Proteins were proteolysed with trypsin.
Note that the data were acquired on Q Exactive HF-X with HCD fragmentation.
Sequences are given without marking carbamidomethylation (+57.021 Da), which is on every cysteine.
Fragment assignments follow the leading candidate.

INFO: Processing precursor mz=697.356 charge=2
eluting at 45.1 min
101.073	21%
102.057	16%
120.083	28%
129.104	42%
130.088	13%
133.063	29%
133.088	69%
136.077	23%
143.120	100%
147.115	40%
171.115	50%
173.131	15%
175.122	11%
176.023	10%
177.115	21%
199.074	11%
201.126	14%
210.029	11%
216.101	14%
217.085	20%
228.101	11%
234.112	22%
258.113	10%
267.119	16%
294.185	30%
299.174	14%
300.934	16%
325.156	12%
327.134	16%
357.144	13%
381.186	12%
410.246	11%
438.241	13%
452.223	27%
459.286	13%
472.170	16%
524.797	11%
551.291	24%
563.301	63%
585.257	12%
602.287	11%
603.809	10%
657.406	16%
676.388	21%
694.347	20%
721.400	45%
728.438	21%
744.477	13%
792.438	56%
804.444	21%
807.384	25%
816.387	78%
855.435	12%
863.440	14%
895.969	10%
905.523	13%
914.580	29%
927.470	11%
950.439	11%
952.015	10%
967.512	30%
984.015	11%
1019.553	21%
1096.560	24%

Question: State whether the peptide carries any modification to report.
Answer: Yes. To report: oxidation on M12.

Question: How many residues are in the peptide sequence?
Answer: Residue count: 14.

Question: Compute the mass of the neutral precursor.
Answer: Take the m/z, subtract 1.00728, multiply what remains by 2, and you get 1392.697 Da.

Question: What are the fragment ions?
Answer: {"y_1": 147.115, "y_3": 381.186, "y_4": 452.223, "y_5": 551.291, "y_7": 721.400, "y_8": 792.438, "y_9": 905.523, "b_6": 602.287, "y_1-H2O": 129.104, "y_1-NH3": 130.088, "y_8-CH4SO": 728.438, "b_3-H2O": 228.101, "b_4-H2O": 357.144, "b_5-NH3": 472.170, "b_6-NH3": 585.257, "internal NLA": 299.174, "immonium E": 102.057}

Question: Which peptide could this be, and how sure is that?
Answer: SGTENLAGIVAM(ox)SK (90%)

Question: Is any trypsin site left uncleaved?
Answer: No missed sites.

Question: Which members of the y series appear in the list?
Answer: y1, y3, y4, y5, y7, y8 and y9.